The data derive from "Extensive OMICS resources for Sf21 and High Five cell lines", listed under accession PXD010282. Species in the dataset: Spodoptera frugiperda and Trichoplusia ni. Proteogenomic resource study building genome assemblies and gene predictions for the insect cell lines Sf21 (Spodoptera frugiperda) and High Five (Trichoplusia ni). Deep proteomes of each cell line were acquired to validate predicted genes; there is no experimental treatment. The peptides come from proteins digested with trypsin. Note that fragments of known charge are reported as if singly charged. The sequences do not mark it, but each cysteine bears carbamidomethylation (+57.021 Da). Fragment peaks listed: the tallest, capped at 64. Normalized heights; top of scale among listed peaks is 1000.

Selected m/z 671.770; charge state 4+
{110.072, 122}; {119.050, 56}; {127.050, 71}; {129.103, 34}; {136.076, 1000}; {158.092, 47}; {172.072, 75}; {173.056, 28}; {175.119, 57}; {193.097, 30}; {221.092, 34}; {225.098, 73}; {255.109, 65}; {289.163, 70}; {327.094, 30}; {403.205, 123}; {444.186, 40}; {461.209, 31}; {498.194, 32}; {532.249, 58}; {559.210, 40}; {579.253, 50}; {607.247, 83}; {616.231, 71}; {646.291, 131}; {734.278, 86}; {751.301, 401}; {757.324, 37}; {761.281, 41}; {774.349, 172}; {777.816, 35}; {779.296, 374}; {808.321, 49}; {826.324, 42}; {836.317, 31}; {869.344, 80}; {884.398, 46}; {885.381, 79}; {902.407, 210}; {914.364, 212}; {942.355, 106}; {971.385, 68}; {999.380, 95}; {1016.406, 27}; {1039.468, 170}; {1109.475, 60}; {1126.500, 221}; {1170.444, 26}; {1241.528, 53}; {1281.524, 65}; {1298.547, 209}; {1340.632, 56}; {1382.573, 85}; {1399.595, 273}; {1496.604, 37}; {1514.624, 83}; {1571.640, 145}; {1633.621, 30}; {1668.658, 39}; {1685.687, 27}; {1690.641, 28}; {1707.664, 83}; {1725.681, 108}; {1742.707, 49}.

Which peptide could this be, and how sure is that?
GDDRDGYYGNGDTGDSHQQNENGGR (confidence 0.99)

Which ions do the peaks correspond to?
136.076,Y immonium
751.301,a7
779.296,b7
1399.595,y13
1126.500,y10
914.364,a8
902.407,y8
1298.547,y12
774.349,y7
1039.468,y9
1571.640,y15
646.291,y6
403.205,y4
110.072,H immonium
1725.681,y17-NH3
942.355,b8
999.380,b9
1382.573,y13-NH3
1514.624,y14
885.381,y8-NH3
172.072,int(GN)
225.098,int(SH)
616.231,b6
289.163,y3
971.385,a9
1281.524,y12-NH3
1109.475,y10-NH3
532.249,y5
175.119,y1
1241.528,y11
1742.707,y17
158.092,y1-NH3
884.398,y8-H2O
559.210,b5
444.186,b4
1668.658,y16-NH3
757.324,y7-NH3
1496.604,y14-H2O
777.816,y15-NH3(2+)
221.092,int(GY)
193.097,int(GY-CO)
173.056,b2
1685.687,y16
1170.444,b11

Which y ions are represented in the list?
y1, y3, y4, y5, y6, y7, y8, y9, y10, y11, y12, y13, y14, y15, y16 and y17.